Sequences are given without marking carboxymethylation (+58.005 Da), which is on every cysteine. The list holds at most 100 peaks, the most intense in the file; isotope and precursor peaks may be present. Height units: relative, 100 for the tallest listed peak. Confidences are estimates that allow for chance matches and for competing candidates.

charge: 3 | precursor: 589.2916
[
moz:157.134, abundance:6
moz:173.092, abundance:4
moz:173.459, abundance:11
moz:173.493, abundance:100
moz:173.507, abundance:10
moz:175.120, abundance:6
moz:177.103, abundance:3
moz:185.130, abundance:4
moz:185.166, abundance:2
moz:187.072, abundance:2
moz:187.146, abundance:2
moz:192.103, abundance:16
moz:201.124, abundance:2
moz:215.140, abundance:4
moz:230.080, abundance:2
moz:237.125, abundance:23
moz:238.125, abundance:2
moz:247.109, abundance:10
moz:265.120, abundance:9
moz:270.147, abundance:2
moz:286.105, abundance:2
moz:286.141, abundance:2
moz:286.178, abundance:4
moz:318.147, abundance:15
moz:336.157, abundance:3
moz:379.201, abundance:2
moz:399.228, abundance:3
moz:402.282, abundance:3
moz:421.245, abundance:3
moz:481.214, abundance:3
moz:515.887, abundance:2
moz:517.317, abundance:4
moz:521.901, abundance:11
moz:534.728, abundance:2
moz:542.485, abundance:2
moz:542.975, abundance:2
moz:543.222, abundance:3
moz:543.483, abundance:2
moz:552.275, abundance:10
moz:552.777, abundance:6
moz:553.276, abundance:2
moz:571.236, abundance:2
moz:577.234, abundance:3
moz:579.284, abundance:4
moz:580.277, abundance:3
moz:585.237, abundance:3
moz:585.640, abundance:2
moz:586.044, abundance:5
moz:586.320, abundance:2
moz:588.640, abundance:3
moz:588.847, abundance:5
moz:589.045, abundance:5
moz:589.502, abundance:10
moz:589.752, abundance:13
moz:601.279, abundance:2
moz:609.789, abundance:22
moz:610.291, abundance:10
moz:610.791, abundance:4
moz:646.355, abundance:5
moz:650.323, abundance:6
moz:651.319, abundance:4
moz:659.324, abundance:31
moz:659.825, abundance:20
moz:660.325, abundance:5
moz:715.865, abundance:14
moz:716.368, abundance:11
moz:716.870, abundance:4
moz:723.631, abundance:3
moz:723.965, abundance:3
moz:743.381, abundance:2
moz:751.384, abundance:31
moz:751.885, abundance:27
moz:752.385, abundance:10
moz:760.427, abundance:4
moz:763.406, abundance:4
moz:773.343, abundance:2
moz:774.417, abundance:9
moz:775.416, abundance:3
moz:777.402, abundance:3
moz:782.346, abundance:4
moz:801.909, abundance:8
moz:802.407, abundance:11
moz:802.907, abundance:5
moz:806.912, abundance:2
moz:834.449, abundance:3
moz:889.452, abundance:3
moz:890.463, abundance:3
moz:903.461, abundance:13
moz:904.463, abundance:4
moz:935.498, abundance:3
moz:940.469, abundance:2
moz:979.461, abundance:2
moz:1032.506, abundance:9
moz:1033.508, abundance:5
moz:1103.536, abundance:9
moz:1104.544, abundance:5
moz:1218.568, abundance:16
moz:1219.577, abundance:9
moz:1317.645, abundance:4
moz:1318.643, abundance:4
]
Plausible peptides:
#1 YTALVDAEEQEDVKR, 99%
Modified residues: none
Molecular formula: C75H120N20O29
Precursor error: -0.0 ppm
Intensity explained: 60%
Protein: ATP synthase peripheral stalk subunit d, mitochondrial (ATP5PD, A0A8D0MU98)
Location: 96-110
Species: Sus scrofa
Order taken from the database: V13-K14
Peak annotations: 157.134: int AL-CO | 173.092: int TA | 175.120: y1 | 185.130: int AL | 187.072: int DA | 237.125: a2 | 238.125: a2 isotope | 247.109: b2-H2O | 265.120: b2 | 286.141: int VDA | 286.178: int TAL | 318.147: b3-H2O | 336.157: b3 | 379.201: y6-NH3++ | 399.228: int ALVD | 402.282: y3 | 517.317: y4 | 552.275: y9++ | 552.777: y9++ isotope | 553.276: y9++ 2nd isotope | 601.279: y10-NH3++ | 609.789: y10++ | 610.291: y10++ isotope | 610.791: y10++ 2nd isotope | 646.355: y5 | 650.323: y11-H2O++ | 659.324: y11++ | 659.825: y11++ isotope | 660.325: y11++ 2nd isotope | 715.865: y12++ | 716.368: y12++ isotope | 716.870: y12++ 2nd isotope | 751.384: y13++ | 751.885: y13++ isotope | 752.385: y13++ 2nd isotope | 774.417: y6 | 775.416: y6 isotope | 801.909: y14++ | 802.407: y14++ isotope | 802.907: y14++ 2nd isotope | 903.461: y7 | 904.463: y7 isotope | 1032.506: y8 | 1033.508: y8 isotope | 1103.536: y9 | 1104.544: y9 isotope | 1218.568: y10 | 1219.577: y10 isotope | 1317.645: y11 | 1318.643: y11 isotope

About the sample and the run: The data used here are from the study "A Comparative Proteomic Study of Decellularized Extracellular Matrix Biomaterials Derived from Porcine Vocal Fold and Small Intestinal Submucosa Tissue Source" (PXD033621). Sample source (organism): Sus scrofa. Sample conditions: material: small intestinal submucosa; treatment: decellularized (commercial). Protein cleavage by trypsin. Acquisition was done on Orbitrap Fusion.